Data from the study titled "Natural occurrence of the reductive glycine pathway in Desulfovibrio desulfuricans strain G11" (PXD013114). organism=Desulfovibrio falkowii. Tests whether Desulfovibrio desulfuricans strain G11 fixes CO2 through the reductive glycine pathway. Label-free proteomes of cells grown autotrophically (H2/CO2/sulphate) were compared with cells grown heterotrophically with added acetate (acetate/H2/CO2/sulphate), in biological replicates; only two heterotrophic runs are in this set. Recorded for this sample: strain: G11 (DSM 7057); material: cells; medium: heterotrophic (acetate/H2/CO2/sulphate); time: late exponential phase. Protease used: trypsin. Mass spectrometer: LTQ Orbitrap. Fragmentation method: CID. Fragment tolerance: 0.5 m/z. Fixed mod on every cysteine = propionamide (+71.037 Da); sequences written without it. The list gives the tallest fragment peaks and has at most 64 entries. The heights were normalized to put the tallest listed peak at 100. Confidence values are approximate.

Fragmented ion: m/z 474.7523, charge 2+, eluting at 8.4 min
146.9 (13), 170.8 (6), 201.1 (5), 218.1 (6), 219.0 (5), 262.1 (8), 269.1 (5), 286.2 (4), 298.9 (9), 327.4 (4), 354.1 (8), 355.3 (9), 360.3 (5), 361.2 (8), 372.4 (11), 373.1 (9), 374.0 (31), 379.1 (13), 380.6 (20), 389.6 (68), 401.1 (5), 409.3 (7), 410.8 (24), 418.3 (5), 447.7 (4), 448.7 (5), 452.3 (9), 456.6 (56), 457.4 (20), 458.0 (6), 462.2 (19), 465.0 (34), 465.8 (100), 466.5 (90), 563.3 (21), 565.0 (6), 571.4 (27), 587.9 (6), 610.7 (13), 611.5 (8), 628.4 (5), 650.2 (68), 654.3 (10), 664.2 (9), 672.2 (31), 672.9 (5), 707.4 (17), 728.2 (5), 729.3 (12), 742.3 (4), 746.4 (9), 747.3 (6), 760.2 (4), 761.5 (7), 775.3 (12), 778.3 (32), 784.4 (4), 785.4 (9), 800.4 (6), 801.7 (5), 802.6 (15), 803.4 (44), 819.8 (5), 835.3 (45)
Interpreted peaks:
y1: 146.9
b2: 170.8
y2: 262.1
b3: 298.9
y3: 361.2
y7^2+: 389.6
y8^2+: 418.3
y4: 462.2
parent-H2O^2+: 465.8
parent-NH3^2+: 466.5
y5: 563.3
y6: 650.2
y7-H2O: 760.2
y7: 778.3
y8: 835.3
Candidates:
* LGQSTTVDK (0.99)
Modified residues: none
Error: -2.5 ppm
Explained intensity: 46%
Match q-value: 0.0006
Source protein: Large ribosomal subunit protein bL35 (rpmI, A0ABQ0EA72)
Residues: 44-52